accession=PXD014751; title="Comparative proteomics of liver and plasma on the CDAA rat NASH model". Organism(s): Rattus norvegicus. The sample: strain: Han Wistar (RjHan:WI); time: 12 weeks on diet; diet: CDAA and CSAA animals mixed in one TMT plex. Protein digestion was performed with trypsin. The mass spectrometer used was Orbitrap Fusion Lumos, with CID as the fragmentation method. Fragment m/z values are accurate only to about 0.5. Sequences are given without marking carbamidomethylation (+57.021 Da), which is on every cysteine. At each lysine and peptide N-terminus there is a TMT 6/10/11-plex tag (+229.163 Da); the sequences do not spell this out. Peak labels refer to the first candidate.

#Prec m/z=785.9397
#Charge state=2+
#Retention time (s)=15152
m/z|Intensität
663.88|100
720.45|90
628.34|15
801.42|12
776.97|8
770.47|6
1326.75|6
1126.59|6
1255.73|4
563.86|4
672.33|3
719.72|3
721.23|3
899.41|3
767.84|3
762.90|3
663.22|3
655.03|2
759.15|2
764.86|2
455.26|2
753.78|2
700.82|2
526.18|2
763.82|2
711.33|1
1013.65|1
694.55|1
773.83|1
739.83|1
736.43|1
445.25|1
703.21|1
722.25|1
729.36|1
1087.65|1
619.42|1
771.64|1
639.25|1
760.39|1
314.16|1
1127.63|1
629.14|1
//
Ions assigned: y7 770.47 | y8 +E 899.41 | b4 672.33 | b5 +E 801.42 | b8 +PDI 1126.59 | b9 +E 1255.73 | b9(2+) 628.34 | b10 +A 1326.75 | parent-18(2+) 776.97 | y7 iso1 771.64
Top hit: TIDIEPDIEALL
Probability: 90%
Also possible: nothing close
Calculated monoisotopic mass: 1569.8704 Da; Precursor error: -3.6 ppm; Share of listed intensity explained: 21%; Bond coverage: 5 of 11; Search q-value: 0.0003; Protein match: Glutathione peroxidase 1 (Gpx1, P04041); Position in protein: 183-194; Order taken from the database: T1-I4, P6-I8